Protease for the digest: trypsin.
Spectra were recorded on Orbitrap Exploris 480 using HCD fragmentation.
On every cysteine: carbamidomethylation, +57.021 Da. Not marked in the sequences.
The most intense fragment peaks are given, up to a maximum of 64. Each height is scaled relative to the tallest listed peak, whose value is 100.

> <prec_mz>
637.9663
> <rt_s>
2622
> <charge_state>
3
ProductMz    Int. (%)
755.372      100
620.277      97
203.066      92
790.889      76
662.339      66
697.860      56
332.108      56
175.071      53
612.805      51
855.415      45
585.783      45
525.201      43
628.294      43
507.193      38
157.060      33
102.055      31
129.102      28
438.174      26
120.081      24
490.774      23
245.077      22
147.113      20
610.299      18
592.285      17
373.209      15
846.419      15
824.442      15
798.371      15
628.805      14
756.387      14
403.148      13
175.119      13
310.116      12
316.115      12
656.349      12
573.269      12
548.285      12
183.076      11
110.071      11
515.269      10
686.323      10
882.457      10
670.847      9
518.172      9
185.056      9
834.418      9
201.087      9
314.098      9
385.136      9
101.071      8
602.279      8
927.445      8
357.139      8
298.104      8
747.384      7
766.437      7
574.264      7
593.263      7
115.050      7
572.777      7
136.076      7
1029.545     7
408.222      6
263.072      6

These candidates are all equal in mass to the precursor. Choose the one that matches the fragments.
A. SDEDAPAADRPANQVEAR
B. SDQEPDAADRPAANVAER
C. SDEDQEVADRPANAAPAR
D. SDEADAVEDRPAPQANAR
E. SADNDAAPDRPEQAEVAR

D; SDEADAVEDRPAPQANAR.

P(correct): 99%
Annotated peaks:
imm(Q) 101.07
imm(E) 102.06
a2+ 175.07
y1+ 175.12
int(EA-H2O) 183.08
b2-H2O+ 185.06
int(EA) 201.09
b2+ 203.07
int(DE) 245.08
int(DEA-H2O) 298.10
b3-H2O+ 314.10
int(DEA) 316.12
b3+ 332.11
b4-H2O+ 385.14
b4+ 403.15
y9++ 490.77
b5+ 518.17
y10++ 548.29
b11++ 593.26
y11++ 612.81
y6+ 656.35
y12++ 662.34
y13++ 697.86
y14++ 755.37
y15++ 790.89
y8+ 824.44
y16-H2O++ 846.42
y16++ 855.42